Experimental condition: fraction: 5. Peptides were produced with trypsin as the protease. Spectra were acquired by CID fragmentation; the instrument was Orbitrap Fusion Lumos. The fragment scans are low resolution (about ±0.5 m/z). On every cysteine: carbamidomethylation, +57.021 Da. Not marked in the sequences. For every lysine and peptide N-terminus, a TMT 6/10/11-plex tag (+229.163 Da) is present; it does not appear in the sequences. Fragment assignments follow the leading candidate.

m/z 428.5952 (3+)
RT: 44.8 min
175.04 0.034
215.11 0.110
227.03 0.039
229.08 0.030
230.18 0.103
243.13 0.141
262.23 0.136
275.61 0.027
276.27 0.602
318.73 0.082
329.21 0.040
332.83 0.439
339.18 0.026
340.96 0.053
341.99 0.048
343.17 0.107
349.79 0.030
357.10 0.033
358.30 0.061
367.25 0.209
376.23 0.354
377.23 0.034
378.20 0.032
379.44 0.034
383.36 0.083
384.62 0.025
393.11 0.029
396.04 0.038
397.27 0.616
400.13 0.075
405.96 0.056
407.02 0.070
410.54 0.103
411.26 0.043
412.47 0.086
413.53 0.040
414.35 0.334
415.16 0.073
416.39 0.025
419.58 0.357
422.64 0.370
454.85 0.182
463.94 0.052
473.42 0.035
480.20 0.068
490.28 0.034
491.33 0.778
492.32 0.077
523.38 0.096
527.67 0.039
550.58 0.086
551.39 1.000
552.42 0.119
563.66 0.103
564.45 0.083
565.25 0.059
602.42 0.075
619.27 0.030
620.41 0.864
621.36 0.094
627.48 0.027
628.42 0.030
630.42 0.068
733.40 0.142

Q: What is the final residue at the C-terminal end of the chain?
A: It is lysine (K).

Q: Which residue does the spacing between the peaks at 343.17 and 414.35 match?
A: A difference of 71.18 is observed; it matches alanine (A), residue mass 71.04.

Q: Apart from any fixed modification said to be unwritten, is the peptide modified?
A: None to report.

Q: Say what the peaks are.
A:
mz,ion
276.27,b3^2
332.83,b4^2
343.17,b1
367.25,y4^2
376.23,y1
377.23,y1 M+1
397.27,b5^2
414.35,b2
415.16,b2 M+1
422.64,precursor-18^3
454.85,b6^2
491.33,y2
492.32,y2 M+1
523.38,a3
551.39,b3
552.42,b3 M+1
620.41,y3
621.36,y3 M+1
733.40,y4

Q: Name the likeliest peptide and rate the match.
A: LAHLEDK (confident, 99%)

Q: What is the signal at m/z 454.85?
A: Ion: b6^2. m/z: 454.85. Corresponds to the first 6 residues (LAHLED), charge 2+.

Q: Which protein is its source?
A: Leucine-rich repeat-containing protein 45 (LRRC45, Q96CN5), residues 502 to 508.